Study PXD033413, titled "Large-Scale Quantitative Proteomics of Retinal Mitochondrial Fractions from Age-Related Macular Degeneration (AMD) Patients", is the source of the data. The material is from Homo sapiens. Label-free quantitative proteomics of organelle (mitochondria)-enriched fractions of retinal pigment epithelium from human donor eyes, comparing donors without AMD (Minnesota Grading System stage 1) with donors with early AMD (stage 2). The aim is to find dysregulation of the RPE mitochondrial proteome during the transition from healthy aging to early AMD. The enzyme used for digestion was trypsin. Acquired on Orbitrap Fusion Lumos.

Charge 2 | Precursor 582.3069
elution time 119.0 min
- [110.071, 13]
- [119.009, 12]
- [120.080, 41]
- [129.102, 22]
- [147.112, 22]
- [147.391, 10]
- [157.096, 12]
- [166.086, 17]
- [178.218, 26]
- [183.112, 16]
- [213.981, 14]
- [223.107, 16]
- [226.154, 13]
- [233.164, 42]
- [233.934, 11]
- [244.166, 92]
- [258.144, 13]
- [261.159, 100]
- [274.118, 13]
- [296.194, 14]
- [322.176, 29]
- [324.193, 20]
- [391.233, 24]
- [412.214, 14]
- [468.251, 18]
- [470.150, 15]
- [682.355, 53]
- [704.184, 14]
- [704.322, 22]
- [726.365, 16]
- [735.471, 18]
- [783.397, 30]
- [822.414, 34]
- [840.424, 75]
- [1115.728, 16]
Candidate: (pyro)-QVIGTGSFFPK
Reliability: 0.99
Lower-ranked matches: nothing close
Matched intensity: 52%
Backbone bonds with an ion: 6 of 10
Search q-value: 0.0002
Protein match: Four and a half LIM domains protein 1 (FHL1, Q13642)
Location: 134-144
Observed mass: 1162.599 Da
Order not fixed by the main ion series: Q1-I3, G6-F8
Ion assignments:
| m/z | ion |
|---|---|
| 120.080 | F immonium |
| 129.102 | y1-H2O |
| 147.112 | y1 |
| 183.112 | a2 |
| 226.154 | y2-H2O |
| 244.166 | y2 |
| 296.194 | a3 |
| 324.193 | b3 |
| 391.233 | y3 |
| 468.251 | y9-H2O++ |
| 682.355 | y6 |
| 783.397 | y7 |
| 822.414 | y8-H2O |
| 840.424 | y8 |